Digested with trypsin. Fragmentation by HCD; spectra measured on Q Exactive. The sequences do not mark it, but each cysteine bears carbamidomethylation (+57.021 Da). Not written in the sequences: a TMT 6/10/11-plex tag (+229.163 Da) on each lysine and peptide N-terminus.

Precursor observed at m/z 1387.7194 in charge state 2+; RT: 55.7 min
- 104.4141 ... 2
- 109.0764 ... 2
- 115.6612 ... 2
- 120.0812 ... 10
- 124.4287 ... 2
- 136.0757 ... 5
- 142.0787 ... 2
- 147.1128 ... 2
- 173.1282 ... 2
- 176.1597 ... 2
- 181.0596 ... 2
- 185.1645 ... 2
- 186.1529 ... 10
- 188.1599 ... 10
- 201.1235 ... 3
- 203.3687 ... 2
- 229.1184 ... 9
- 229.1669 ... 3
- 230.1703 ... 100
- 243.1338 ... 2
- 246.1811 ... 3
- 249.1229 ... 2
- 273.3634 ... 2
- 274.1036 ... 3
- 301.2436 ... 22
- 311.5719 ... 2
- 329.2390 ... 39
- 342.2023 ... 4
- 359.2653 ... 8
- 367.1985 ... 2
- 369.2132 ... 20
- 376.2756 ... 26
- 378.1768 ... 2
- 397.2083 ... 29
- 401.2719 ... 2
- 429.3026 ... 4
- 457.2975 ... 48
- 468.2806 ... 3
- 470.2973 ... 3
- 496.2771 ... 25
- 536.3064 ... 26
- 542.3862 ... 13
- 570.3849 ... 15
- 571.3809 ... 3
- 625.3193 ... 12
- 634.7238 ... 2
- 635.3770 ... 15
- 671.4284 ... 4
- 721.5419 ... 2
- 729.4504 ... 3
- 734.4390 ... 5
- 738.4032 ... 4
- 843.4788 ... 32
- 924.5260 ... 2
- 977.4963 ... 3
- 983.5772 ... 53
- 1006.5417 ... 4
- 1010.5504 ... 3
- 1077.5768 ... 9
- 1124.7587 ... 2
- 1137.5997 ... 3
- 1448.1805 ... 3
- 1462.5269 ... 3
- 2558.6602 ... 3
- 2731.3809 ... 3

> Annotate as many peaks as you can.
120.0812 (Imm-F) | 136.0757 (Imm-Y) | 173.1282 (int VT-CO) | 201.1235 (int VT) | 229.1184 (int VE) | 230.1703 (intact tag) | 274.1036 (int TGD) | 301.2436 (a1) | 329.2390 (b1) | 376.2756 (y1) | 429.3026 (a2) | 457.2975 (b2) | 536.3064 (y2) | 542.3862 (a3) | 570.3849 (b3) | 635.3770 (y3) | 671.4284 (b4) | 734.4390 (y4) | 843.4788 (b6) | 1006.5417 (b7) | 1010.5504 (y6) | 1077.5768 (b8)

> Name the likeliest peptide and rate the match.
VQITGDYASGVTVEDFEVVCK, very strong

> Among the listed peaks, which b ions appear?
b1, b2, b3, b4, b6, b7 and b8.

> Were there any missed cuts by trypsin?
Missed cleavages: none.